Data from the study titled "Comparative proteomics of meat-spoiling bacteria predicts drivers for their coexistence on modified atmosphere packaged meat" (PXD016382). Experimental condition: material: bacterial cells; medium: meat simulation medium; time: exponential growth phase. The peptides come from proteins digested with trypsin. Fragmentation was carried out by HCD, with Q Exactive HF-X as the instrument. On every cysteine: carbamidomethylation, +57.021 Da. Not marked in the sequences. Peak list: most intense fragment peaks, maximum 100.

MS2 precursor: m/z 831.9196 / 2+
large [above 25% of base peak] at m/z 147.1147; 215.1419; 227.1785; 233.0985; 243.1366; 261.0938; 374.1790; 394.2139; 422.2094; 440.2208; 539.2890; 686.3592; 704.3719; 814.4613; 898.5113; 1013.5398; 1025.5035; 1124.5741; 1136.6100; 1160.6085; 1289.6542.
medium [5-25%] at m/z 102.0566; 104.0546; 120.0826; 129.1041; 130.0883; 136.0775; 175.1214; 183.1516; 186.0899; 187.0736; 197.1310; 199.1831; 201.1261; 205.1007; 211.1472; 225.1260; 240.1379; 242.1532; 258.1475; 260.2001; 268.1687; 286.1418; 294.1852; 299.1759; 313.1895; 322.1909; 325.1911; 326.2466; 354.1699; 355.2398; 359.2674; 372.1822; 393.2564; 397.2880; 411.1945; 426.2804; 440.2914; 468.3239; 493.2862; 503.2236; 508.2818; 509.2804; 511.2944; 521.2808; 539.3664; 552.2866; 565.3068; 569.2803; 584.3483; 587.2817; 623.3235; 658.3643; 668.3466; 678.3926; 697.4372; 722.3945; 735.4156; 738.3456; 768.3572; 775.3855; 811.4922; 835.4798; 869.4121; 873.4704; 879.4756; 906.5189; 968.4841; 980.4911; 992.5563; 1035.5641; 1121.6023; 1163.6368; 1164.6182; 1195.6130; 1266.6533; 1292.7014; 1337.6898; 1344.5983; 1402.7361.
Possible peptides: {"MELEFDSNLN(-nh3)GAVIK": 0.70}
Neutral mass: 1661.825 Da
Assignments:
102.06,Imm-E
104.05,Imm-M
120.08,Imm-F
129.10,y1-H2O
130.09,y1-NH3
147.11,y1
233.10,a2
260.20,y2
261.09,b2
354.17,ELE-H2O internal
359.27,y3
372.18,ELE internal
374.18,b3
503.22,b4
584.35,y6
697.44,y7
898.51,y9
1013.54,y10
1160.61,y11
1289.65,y12
1402.74,y13